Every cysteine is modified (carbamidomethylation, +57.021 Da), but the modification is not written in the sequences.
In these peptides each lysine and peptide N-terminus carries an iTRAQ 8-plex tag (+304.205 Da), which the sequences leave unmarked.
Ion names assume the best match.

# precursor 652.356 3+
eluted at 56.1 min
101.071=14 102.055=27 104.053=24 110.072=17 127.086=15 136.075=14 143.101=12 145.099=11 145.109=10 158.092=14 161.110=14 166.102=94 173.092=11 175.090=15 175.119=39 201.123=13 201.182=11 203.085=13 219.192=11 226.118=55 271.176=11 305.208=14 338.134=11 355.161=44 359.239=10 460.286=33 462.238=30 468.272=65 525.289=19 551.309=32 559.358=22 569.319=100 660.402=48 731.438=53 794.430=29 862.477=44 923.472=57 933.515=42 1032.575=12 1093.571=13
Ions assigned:
175.119	y_1 +R
359.239	y_3 +AL
460.286	y_4 +T
559.358	y_5 +V
660.402	y_6 +T
731.438	y_7 +A
862.477	y_8 +M
933.515	y_9 +A
1032.575	y_10 +V
468.272	b_1 +Y
569.319	b_2 +T
794.430	b_4 +PQ
923.472	b_5 +E
1093.571	b_7 +VA
158.092	y_1-NH3
271.176	y_2-NH3
551.309	b_2-H2O
173.092	internal AT
175.090	internal AM-CO
201.123	internal TV
203.085	internal AM
226.118	internal PQ
355.161	internal PQE
101.071	imm. Q
102.055	imm. E
104.053	imm. M
136.075	imm. Y
Match: YTPQEVAMATVTALR
Probability correct: 99%
Alternatives: none close
Mods: only the fixed ones; Calculated monoisotopic mass: 1954.0501 Da; Backbone bonds with an ion: 12 of 14; Protein: Fructose-bisphosphate aldolase (A0A161BXA8); Taxon: Ctenopharyngodon idella; Precursor neutral mass: 1954.046 Da

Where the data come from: Enzyme: trypsin. The data come from Q Exactive.